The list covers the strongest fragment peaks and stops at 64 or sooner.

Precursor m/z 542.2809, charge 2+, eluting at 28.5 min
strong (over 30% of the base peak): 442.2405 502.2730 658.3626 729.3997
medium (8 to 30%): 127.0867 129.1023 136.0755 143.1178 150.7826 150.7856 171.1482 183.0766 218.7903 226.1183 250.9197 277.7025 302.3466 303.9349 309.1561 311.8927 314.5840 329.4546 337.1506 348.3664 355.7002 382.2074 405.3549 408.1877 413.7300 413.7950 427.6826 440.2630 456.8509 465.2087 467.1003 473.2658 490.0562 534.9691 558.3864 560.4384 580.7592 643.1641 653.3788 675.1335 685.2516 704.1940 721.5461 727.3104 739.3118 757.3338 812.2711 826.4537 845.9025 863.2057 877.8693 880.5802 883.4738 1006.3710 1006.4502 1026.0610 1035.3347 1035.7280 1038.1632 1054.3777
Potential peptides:
1. EAGPAGVGAAGAR - 90%
Share of listed intensity explained: 36%; Source protein: GPN-loop GTPase (CHLRE_06g267150v5, A0A2K3DN25); Species: Chlamydomonas reinhardtii; Stretches of unproven order: E1-A2, G6-V7, G8-R13
Fragment ions: 502.2730 is y6, 658.3626 is y8, 442.2405 is y11(2+), 729.3997 is y9, 826.4537 is y10, 465.2087 is b6-H2O, 883.4738 is y11, 226.1183 is int. AGP, 183.0766 is b2-H2O, 408.1877 is b5-H2O, 413.7300 is y10(2+), 382.2074 is int. PAGVG, 337.1506 is b4-H2O

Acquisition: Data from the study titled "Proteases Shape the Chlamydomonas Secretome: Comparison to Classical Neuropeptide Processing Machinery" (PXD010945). Species sampled: Chlamydomonas reinhardtii. Sample conditions: material: soluble secretome of mating gametes; extract: SDS-PAGE gel slice, tryptic digest. Proteolysis: trypsin. The experiment used Orbitrap Fusion as its mass spectrometer.